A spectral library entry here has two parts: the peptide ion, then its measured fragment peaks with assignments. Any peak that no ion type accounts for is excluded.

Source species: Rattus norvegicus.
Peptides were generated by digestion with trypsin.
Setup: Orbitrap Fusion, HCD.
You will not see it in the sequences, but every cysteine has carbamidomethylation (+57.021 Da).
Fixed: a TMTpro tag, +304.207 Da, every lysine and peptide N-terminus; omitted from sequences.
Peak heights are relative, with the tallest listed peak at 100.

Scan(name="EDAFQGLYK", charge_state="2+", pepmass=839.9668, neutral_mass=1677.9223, mz_array=[136.076, 305.214, 406.263, 434.257, 451.320, 549.284, 614.383, 620.321, 727.467, 739.394, 767.389, 784.488, 831.458, 867.453, 895.447, 895.521, 912.546, 952.469, 1037.558, 1059.614, 1065.553, 1130.650, 1228.617], intensity_array=[10.6, 56.8, 11.7, 54.7, 100.0, 98.6, 64.8, 66.7, 20.7, 26.6, 57.1, 50.1, 8.6, 13.7, 53.1, 13.7, 20.1, 69.9, 14.9, 12.6, 50.5, 18.2, 17.6], label=["Imm-Y", "intact tag", "a1", "b1", "y1", "b2", "y2", "b3", "y3", "a4", "b4", "y4", "p-NH3++", "a5", "b5", "y5-NH3", "y5", "b6", "a7", "y6", "b7", "y7", "b8"])
Probability: 99%

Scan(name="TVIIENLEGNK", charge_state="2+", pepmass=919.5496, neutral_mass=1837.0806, mz_array=[305.215, 378.268, 406.262, 451.320, 477.336, 487.320, 505.331, 565.363, 590.420, 618.415, 622.384, 703.503, 731.499, 751.427, 860.542, 864.510, 911.036, 974.584, 978.554, 1087.668, 1107.596, 1216.711, 1220.679], intensity_array=[62.2, 10.5, 76.3, 67.5, 20.2, 17.1, 97.8, 18.7, 20.7, 100.0, 64.2, 10.6, 53.2, 38.4, 28.0, 12.2, 12.1, 31.7, 24.8, 20.6, 21.6, 22.5, 17.8], label=["intact tag", "a1", "b1", "y1", "a2", "b2-H2O", "b2", "y2", "a3", "b3", "y3", "a4", "b4", "y4", "b5", "y5", "p-NH3++", "b6", "y6", "b7", "y7", "b8", "y8"])
Probability: 99%

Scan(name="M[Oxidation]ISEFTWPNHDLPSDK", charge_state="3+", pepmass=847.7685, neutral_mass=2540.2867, mz_array=[120.081, 159.092, 212.103, 253.093, 305.215, 451.320, 452.250, 464.189, 565.334, 566.346, 577.273, 653.379, 717.411, 750.432, 781.409, 863.516, 864.478, 928.477, 965.526, 978.542, 1011.514, 1029.524, 1326.695], intensity_array=[9.6, 39.6, 8.7, 22.4, 18.8, 48.4, 12.0, 33.8, 9.9, 8.8, 9.7, 11.7, 13.6, 100.0, 15.1, 22.9, 12.7, 9.3, 22.3, 13.3, 8.2, 16.3, 7.2], label=["Imm-F", "Imm-W", "internal-PN", "internal-HD", "intact tag", "y1", "b1", "internal-PNHD", "b2", "y2", "internal-PNHDL", "y3", "b4-CH4SO", "y4", "b4", "y5", "b5-CH4SO", "b5", "b6-CH4SO", "y6", "b6-H2O", "b6", "y9"])
Probability: 99%

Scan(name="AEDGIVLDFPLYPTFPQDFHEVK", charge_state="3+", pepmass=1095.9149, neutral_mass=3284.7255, mz_array=[120.081, 136.076, 183.149, 211.144, 305.214, 328.187, 341.145, 374.207, 376.251, 451.320, 488.214, 505.294, 550.388, 620.321, 652.351, 677.342, 679.431, 725.886, 726.387, 754.315, 762.431, 790.426, 816.489, 824.936, 889.494, 963.557, 1002.578, 1117.605, 1264.673, 1303.695, 1648.863, 1649.865], intensity_array=[24.9, 8.8, 23.0, 23.2, 9.8, 22.9, 14.0, 7.1, 13.3, 39.6, 7.2, 9.1, 24.6, 29.1, 28.6, 40.7, 21.1, 7.5, 7.8, 13.5, 17.7, 100.0, 20.9, 11.8, 51.0, 15.0, 12.5, 62.7, 25.4, 21.2, 8.3, 9.7], label=["Imm-F", "Imm-Y", "internal-PL-CO", "internal-PL", "intact tag", "internal-VLD", "internal-PQD", "internal-PLY", "b1", "y1", "internal-FPQD", "b2", "y2", "b3", "y8++", "b4", "y3", "y9++", "y9++ M+1", "internal-PQDFHE", "a5", "b5", "y4", "y11++", "b6", "y5", "b7", "b8", "b9", "y8", "y11", "y11 M+1"])
Probability: 99%